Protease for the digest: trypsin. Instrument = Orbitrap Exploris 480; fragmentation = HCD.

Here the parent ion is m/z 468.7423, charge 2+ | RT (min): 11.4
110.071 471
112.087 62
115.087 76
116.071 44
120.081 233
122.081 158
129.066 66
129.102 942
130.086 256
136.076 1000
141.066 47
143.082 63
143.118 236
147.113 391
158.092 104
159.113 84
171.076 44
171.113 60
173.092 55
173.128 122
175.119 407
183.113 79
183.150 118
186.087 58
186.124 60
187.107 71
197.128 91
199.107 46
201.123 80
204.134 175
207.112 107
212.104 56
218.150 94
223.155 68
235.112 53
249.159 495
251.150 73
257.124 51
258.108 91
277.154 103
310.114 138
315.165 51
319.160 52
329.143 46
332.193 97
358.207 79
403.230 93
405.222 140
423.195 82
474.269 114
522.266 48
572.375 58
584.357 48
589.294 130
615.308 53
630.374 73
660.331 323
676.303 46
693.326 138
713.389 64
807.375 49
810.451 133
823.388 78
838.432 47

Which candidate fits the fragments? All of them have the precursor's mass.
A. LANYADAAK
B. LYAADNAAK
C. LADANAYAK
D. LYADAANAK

The answer is D. Compare the matched b and y ions: 3 for A, 7 for B, 3 for C and 9 for D.

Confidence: secure, 99%
Annotated peaks: y1-H2O+ = 129.10 | y1-NH3+ = 130.09 | imm Y = 136.08 | y1+ = 147.11 | y2-NH3+ = 201.12 | y2+ = 218.15 | a2+ = 249.16 | int. AAN = 257.12 | int. ADA = 258.11 | b2+ = 277.15 | y3-NH3+ = 315.17 | int. ADAA = 329.14 | y3+ = 332.19 | y4+ = 403.23 | y5+ = 474.27 | y6+ = 589.29 | y7+ = 660.33 | y8+ = 823.39